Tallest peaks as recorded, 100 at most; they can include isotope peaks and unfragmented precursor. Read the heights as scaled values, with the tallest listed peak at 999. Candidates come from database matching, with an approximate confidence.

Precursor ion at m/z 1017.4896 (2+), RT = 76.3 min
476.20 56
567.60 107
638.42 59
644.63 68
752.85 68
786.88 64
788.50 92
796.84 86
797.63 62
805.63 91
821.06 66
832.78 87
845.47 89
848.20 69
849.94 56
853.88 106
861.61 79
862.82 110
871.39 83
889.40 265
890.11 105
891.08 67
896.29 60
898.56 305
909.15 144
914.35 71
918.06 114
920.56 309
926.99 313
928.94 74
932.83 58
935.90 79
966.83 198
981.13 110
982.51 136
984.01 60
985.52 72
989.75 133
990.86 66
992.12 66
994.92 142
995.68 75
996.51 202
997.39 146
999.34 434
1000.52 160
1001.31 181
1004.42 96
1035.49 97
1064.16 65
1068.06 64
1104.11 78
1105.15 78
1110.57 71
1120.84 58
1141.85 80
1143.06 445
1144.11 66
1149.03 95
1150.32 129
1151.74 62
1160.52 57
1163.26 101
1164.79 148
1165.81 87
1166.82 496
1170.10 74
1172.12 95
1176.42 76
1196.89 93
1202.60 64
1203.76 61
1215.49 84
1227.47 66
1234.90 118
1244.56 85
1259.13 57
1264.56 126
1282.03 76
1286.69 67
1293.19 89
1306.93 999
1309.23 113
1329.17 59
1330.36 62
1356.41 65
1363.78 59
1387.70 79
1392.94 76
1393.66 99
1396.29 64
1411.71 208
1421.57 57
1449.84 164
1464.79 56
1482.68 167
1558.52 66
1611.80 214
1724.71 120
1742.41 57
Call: YKAISDELDQTFAELAGY
Confidence: near certain, 99%
Could also be: n/a
Mods: none
Error: +0.8 ppm
Explained intensity: 25%
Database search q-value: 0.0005
Fragment annotation:
999.34,y9
926.99,b17++ or y17-H2O++
920.56,b8
898.56,b16++
1611.80,b14
1411.71,b12
1482.68,b13
1000.52,y9 isotope
982.51,y9-NH3
1264.56,b11
1724.71,b15
1393.66,b12-H2O
1035.49,b9
871.39,y8
935.90,y17++
1227.47,y11
476.20,b4
1464.79,b13-H2O

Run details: Taxon: Magallana gigas. Recorded for this sample: material: gill mitochondria. Digest: trypsin. Dissociation method: CID. The fragment scans are low resolution (about ±0.5 m/z).